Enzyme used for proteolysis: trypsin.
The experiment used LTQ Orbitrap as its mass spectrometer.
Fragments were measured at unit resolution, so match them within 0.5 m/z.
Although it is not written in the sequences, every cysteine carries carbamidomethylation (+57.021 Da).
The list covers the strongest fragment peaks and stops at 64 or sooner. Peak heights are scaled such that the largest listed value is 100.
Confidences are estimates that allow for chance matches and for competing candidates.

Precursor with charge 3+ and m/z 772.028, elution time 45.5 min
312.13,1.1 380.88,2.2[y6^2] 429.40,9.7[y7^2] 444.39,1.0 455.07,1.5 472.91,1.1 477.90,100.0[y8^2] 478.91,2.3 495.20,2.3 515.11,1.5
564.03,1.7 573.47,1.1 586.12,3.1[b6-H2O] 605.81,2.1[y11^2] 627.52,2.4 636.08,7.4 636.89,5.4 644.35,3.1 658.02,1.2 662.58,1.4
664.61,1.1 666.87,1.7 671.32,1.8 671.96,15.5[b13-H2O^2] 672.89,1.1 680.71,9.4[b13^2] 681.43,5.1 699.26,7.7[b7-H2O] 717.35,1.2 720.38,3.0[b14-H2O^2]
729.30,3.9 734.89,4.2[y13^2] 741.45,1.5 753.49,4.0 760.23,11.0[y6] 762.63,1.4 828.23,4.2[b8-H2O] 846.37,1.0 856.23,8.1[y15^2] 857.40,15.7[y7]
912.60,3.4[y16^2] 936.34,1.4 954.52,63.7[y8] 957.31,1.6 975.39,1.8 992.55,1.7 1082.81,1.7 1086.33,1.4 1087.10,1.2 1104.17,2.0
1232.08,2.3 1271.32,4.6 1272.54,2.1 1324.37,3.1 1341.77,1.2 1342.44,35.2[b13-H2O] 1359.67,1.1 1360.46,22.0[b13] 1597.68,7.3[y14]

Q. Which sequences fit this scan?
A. EGGSCLLEEEKGAPPPVQCEK (prob. 99%)

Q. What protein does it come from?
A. Uncharacterized protein (NCL1_48740, A0A8X6TC39), residues 91 to 111.

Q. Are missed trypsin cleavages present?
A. The sequence shows 1: after K11.

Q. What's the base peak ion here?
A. The ion at m/z 477.90 is y8^2, corresponding to the last 8 residues (PPPVQCEK), charge 2+.